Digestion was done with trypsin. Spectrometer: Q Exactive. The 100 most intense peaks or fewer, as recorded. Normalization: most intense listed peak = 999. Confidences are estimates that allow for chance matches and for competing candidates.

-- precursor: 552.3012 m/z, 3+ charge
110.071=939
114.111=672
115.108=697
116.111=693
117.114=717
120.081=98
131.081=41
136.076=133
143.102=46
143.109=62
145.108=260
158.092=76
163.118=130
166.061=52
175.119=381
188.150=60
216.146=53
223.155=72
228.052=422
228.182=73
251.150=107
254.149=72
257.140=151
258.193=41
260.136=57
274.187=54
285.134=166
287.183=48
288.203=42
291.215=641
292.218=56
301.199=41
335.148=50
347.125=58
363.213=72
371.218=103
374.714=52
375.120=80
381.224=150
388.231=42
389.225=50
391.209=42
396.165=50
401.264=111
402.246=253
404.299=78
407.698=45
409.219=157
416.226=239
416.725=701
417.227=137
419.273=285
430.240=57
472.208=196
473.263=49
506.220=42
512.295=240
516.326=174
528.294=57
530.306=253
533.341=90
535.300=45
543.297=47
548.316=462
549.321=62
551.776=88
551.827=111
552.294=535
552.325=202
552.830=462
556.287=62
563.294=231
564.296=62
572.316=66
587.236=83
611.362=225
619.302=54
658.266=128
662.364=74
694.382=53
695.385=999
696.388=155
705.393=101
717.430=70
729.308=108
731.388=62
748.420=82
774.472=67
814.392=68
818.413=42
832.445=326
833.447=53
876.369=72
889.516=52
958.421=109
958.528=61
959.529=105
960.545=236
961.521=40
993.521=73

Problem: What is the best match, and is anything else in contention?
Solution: (+144.10)-GVDFVSSAHVSHLR (90%)

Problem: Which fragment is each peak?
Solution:
- Imm-H, 110.071
- reporter, 117.114
- reporter, 115.108
- reporter, 116.111
- reporter, 114.111
- precursor³⁺, 552.294
- y1, 175.119
- tag ion, 145.108
- y4, 512.295
- b3, 416.226
- b4, 563.294
- y5, 611.362
- b3 13C, 417.227
- Imm-F, 120.081
- y6, 748.420
- y1-NH3, 158.092
- b5, 662.364
- y9, 993.521
- b6-H2O, 731.388
- b4 13C, 564.296
- y6²⁺, 374.714
- a4, 535.300
- b7-H2O, 818.413
- a3, 388.231
- y2, 288.203
- b2, 301.199

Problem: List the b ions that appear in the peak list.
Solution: b2, b3, b4 and b5.

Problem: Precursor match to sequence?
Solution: m/z calculated: 552.2976. Resulting error: +6.6 ppm.